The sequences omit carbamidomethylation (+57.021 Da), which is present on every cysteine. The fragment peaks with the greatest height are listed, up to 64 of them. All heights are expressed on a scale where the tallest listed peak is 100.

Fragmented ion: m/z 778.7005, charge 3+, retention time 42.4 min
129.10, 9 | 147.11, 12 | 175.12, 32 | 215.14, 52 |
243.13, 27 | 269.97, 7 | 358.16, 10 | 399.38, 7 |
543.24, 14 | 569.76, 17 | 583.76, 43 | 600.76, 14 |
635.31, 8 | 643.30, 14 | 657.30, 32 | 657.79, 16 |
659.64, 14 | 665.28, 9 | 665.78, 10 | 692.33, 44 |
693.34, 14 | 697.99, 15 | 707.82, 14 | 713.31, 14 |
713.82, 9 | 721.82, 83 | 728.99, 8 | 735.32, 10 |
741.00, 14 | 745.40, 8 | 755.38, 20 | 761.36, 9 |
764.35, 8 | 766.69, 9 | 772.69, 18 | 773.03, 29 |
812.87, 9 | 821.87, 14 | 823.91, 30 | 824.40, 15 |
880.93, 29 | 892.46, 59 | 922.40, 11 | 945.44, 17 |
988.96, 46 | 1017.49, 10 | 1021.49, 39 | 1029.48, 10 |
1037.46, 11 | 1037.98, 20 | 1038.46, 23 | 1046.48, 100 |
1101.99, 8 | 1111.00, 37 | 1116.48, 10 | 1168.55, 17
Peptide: LEDSENHRNAFEISGSMIER - 0.99
PTMs: none
Precursor mass error: +3.9 ppm
Precursor neutral mass: 2333.080 Da
What each peak is:
129.10, 9 = ? | 147.11, 12 = ? | 175.12, 32 = y1 | 215.14, 52 = a2 |
243.13, 27 = b2 | 269.97, 7 = ? | 358.16, 10 = b3 | 399.38, 7 = ? |
543.24, 14 = ? | 569.76, 17 = ? | 583.76, 43 = b10++ | 600.76, 14 = ? |
635.31, 8 = y5 | 643.30, 14 = ? | 657.30, 32 = b11++ | 657.79, 16 = ? |
659.64, 14 = y17+++ | 665.28, 9 = ? | 665.78, 10 = ? | 692.33, 44 = y6 |
693.34, 14 = ? | 697.99, 15 = y18+++ | 707.82, 14 = ? | 713.31, 14 = b12-NH3++ |
713.82, 9 = ? | 721.82, 83 = b12++ | 728.99, 8 = ? | 735.32, 10 = ? |
741.00, 14 = y19+++ | 745.40, 8 = ? | 755.38, 20 = y13++ | 761.36, 9 = y7-H2O |
764.35, 8 = ? | 766.69, 9 = ? | 772.69, 18 = precursor-H2O+++ | 773.03, 29 = precursor-NH3+++ |
812.87, 9 = b14-H2O++ | 821.87, 14 = b14++ | 823.91, 30 = y14++ | 824.40, 15 = ? |
880.93, 29 = y15++ | 892.46, 59 = y8 | 922.40, 11 = ? | 945.44, 17 = y16++ |
988.96, 46 = y17++ | 1017.49, 10 = ? | 1021.49, 39 = y9 | 1029.48, 10 = ? |
1037.46, 11 = y18-H2O++ | 1037.98, 20 = y18-NH3++ | 1038.46, 23 = ? | 1046.48, 100 = y18++ |
1101.99, 8 = y19-H2O++ | 1111.00, 37 = y19++ | 1116.48, 10 = ? | 1168.55, 17 = y10

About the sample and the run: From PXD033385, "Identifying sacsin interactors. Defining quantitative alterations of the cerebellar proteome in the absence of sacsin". Organisms in this study: Homo sapiens and Mus musculus. Sample conditions: strain: C57BL/6; material: cerebellum; genotype: Sacs knockout; extract: whole tissue lysate (8 M urea); method: Orbitrap Exploris 480. enzyme=trypsin. The experiment used HCD for fragmentation.